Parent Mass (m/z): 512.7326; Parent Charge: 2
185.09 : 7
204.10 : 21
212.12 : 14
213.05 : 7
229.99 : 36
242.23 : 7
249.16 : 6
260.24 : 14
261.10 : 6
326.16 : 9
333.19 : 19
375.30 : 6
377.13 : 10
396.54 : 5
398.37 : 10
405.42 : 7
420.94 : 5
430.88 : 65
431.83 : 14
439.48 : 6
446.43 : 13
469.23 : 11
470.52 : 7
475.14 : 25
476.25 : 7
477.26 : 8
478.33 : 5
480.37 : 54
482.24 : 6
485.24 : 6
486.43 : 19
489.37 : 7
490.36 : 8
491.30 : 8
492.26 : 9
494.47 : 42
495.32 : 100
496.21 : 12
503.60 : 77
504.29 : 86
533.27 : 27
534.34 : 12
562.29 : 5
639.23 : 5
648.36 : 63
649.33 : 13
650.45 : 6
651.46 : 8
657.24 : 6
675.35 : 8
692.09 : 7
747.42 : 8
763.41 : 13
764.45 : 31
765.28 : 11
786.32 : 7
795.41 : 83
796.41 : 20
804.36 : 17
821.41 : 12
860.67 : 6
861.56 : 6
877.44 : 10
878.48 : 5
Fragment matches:
204.10  y2 +GK
333.19  y3 +E
533.27  y5 +SL
648.36  y6 +D
795.41  y7 +F
398.37  y7²⁺
229.99  b2 +DN
377.13  b3 +F
492.26  b4 +D
821.41  b7 +SLE
212.12  b2-H2O
475.14  b4-NH3
562.29  b5-NH3
675.35  b6-NH3
804.36  b7-NH3
446.43  y8-H2O²⁺ or y4
503.60  precursor-H2O²⁺
476.25  b4-NH3+i
534.34  y5+i
649.33  y6+i
796.41  y7+i
Call: DNFDSLEGK
How sure: confident, 99%
Modified residues: none | Error: -0.3 ppm | Share of listed intensity explained: 43% | Bond coverage: 5 of 8 | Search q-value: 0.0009 | Species: Clostridioides difficile | Residues the ladder does not order: D1-N2, S5-L6, G8-K9

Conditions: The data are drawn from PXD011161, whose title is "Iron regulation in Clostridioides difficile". The sample was sourced from Clostridioides difficile 050-P50-2011. Conditions of this sample: material: cells (cytoplasmic proteome); genotype: wild type; treatment: high iron; dose: 15 µM iron; time: exponential growth phase; medium: Clostridium difficile minimal medium (CDMM). Protease for the digest: trypsin. The instrument in this experiment was LTQ Orbitrap Elite; ions were fragmented by CID. MS2 resolution: low (0.5 m/z tolerance).